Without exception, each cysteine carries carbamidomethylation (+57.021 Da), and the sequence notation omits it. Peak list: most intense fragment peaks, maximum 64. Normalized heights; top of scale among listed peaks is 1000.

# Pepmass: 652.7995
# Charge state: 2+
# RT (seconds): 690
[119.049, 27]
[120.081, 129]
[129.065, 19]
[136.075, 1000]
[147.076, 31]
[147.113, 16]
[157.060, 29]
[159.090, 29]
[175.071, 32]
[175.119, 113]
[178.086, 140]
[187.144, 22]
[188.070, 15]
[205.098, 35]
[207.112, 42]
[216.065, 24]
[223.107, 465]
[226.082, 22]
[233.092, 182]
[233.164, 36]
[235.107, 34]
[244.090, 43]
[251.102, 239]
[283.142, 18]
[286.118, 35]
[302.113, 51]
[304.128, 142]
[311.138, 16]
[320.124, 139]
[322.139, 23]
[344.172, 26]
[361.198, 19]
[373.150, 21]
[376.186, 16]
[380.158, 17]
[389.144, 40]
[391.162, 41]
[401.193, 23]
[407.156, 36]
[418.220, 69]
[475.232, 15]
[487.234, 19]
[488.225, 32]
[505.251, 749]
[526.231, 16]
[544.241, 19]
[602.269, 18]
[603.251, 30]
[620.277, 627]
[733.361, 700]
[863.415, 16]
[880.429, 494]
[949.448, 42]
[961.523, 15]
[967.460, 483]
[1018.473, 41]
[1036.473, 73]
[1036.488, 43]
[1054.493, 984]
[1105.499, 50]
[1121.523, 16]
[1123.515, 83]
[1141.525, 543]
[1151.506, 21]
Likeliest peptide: YSSSFLDSGWR - 99%
Mods: none
Theoretical neutral mass: 1303.5833 Da
Backbone bonds with an ion: 10 of 10
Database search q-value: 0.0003
Neutral mass: 1303.584 Da
Residues the ladder does not order: none
What each peak is:
y(1): 175.12
y(2): 361.20
y(3): 418.22
y(4): 505.25
y(5): 620.28
y(6): 733.36
y(7): 880.43
y(8): 967.46
y(9): 1054.49
y(10): 1141.53
b(2): 251.10
y(2)-NH3: 344.17
y(3)-NH3: 401.19
y(4)-NH3: 488.23
y(5)-H2O: 602.27
y(5)-NH3: 603.25
y(8)-H2O: 949.45
y(8)-H2O++: 475.23
y(9)-H2O: 1036.49
y(10)-H2O: 1123.52
b(2)-H2O: 233.09
b(3)-H2O: 320.12
b(4)-H2O: 407.16
a(2): 223.11
int. SS-CO: 147.08
int. SS-H2O: 157.06
int. SS: 175.07
int. SF-CO: 207.11
int. SF: 235.11
int. SSF-H2O: 304.13
int. SSF: 322.14
int. FLD: 376.19
immonium F: 120.08
immonium Y: 136.08
immonium W: 159.09

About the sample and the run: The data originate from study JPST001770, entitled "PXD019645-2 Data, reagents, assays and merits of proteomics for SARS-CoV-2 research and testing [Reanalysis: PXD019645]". Digestion enzyme: trypsin. Spectra from Orbitrap Fusion Lumos.